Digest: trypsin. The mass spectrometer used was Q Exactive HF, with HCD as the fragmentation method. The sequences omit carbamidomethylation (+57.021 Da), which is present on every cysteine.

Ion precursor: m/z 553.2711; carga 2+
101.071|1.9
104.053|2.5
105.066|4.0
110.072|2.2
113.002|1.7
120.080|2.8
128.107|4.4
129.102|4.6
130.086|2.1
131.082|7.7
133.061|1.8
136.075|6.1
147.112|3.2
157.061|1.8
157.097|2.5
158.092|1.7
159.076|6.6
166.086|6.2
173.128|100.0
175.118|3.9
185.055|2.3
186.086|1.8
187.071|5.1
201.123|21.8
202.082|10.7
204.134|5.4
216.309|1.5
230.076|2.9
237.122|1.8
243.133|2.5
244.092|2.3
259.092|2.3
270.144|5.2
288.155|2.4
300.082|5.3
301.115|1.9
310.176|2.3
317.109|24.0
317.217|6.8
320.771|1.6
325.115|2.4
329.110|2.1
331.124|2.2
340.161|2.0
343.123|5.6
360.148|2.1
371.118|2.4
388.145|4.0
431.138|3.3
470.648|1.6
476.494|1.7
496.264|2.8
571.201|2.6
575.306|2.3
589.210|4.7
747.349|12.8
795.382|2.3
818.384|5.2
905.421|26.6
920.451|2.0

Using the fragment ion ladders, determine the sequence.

Precursor neutral mass is 1104.528 Da (m/z 553.2711, charge state 2+).

Stepping through the y ions from the C-terminus, beginning from water plus a proton (19.018):
y1 147.112: +128.094 = K
y2 204.134: +57.022 = G
y3 317.217: +113.083 = L/I
y5 575.306: +258.089 = perhaps E + E
y7 747.349: +172.043 = maybe D + G; order not shown
y8 818.384: +71.035 = A
y9 905.421: +87.037 = S
Step from the last y ion to MH+: 200.11 = maybe L/I + S, or T + V; order not shown

In the b series, reading runs from the N-terminus and begins at a proton (1.007):
b2 201.123: +200.116 = maybe L/I + S, or T + V; order not shown
b3 288.155: +87.032 = S

What the steps support is [200.116]SA[172.043][258.089]LGK; they leave the rest open. L stands for leucine or isoleucine, which have the same mass.

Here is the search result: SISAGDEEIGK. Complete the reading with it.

- SI: calculated 200.116, observed 200.116
- GD: calculated 172.048, observed 172.043
- EE: calculated 258.085, observed 258.089
Its calculated mass is 1104.530 Da, and the precursor gives 1104.528.

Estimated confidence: almost certain, 99%
Assigned peaks:
147.112: y1
204.134: y2
317.217: y3
575.306: y5
747.349: y7
818.384: y8
905.421: y9
201.123: b2
288.155: b3
129.102: y1-H2O
130.086: y1-NH3
270.144: b3-H2O
173.128: a2
131.082: int. SA-CO
159.076: int. SA
243.133: int. EI
244.092: int. AGD
259.092: int. EE
331.124: int. SAGD
431.138: int. GDEE